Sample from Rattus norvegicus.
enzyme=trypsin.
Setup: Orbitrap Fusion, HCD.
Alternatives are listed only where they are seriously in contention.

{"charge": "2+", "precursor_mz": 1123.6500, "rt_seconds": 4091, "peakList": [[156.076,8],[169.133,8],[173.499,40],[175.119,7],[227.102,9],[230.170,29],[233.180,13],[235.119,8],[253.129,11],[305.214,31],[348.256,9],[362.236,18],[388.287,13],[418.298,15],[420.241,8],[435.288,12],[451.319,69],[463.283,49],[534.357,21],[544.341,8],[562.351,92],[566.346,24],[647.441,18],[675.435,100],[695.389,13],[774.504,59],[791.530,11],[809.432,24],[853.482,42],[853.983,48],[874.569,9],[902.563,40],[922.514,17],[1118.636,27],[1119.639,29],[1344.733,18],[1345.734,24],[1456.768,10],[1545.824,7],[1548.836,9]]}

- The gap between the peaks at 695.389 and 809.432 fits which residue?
  With a residue mass of 114.043, asparagine (N) matches the gap of 114.043.

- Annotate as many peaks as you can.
  b4 (675.435), b3 (562.351), y1 (451.319), b5 (774.504), b2 (463.283), b6 (902.563), whole tag (305.214), y7 iso1 (1119.639), y7 (1118.636), y9 iso1 (1345.734), y2 (566.346), y4 (809.432), a3 (534.357), a4 (647.441), b1 (362.236), y9 (1344.733), y5 (922.514), y3 (695.389), a2 (435.288), internal PE (227.102), a6 (874.569), b3-18 (544.341)

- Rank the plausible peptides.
  [+304.2071]-GTVIVQPEPVLNEDK[+304.2071]
Confidence: very strong, 99%
Other possibilities: n/a

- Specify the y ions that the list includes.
  y1, y2, y3, y4, y5, y7 and y9.

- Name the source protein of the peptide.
  Transcriptional regulator ATRX (Atrx, A0A8I6GFB1), residues 123 to 137.